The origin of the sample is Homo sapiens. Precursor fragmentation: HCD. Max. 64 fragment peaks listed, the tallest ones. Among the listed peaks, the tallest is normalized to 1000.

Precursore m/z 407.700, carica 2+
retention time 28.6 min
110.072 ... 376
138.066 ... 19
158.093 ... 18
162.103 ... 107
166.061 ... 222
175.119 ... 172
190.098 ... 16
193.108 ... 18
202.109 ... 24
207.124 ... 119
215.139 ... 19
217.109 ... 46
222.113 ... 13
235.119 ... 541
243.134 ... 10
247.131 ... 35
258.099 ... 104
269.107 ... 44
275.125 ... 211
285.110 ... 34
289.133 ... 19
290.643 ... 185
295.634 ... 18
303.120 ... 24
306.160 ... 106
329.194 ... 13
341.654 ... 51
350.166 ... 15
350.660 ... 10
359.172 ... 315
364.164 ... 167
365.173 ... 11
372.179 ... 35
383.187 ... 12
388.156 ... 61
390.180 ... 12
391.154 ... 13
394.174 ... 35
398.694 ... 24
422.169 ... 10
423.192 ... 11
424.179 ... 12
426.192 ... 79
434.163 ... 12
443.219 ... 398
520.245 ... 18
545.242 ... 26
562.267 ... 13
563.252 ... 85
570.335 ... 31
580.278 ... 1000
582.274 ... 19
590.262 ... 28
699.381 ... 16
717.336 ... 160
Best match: PHHHMR, 99%
Formula: C34H51N15O7S
Bond coverage: 5 of 5
Protein: Transducin-like enhancer protein 4 (TLE4, Q04727)
Protein positions: 426-431
Ion assignments:
175.119: y1
306.160: y2
443.219: y3
580.278: y4
290.643: y4++
717.336: y5
359.172: y5++
235.119: b2
372.179: b3
158.093: y1-NH3
289.133: y2-NH3
426.192: y3-NH3
562.267: y4-H2O
563.252: y4-NH3
350.660: y5-NH3++
217.109: b2-H2O
207.124: a2
398.694: parent-H2O++
247.131: HH-CO internal
269.107: HM internal
275.125: HH internal
110.072: H immonium